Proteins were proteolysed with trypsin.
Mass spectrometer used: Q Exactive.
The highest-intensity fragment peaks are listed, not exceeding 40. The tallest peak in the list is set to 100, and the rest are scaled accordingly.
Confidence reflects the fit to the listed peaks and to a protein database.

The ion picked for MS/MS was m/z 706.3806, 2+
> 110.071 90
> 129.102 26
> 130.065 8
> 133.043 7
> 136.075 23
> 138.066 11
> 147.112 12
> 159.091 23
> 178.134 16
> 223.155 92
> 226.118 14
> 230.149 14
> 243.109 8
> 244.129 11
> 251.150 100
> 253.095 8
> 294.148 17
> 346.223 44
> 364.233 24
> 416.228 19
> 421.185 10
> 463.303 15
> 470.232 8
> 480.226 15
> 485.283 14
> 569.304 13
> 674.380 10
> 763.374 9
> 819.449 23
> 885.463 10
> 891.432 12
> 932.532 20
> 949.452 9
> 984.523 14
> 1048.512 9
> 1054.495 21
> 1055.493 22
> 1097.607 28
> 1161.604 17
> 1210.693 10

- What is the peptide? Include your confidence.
  HLIVNQNIWM(+15.99)K
Probability correct: 99%
Alternative assignments: none

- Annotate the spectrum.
  110.071 H immonium, 129.102 y1-H2O+, 147.112 y1+, 159.091 W immonium, 223.155 a2+, 230.149 y2-CH4SO+, 243.109 NQ internal, 251.150 b2+, 294.148 y2+, 346.223 b3-H2O+, 364.233 b3+, 416.228 y3-CH4SO+, 463.303 b4+, 470.232 NQNI internal, 480.226 y3+, 674.380 prec-CH4SO++, 819.449 b7+, 932.532 b8+, 949.452 y7+, 984.523 y8-CH4SO+, 1048.512 y8+, 1097.607 y9-CH4SO+, 1161.604 y9+, 1210.693 y10-CH4SO+

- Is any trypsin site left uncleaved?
  There are none.

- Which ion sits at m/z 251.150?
  m/z 251.150 = b2+; the first 2 residues (HL), charge 1+.

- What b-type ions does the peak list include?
  b2, b3, b4, b7 and b8.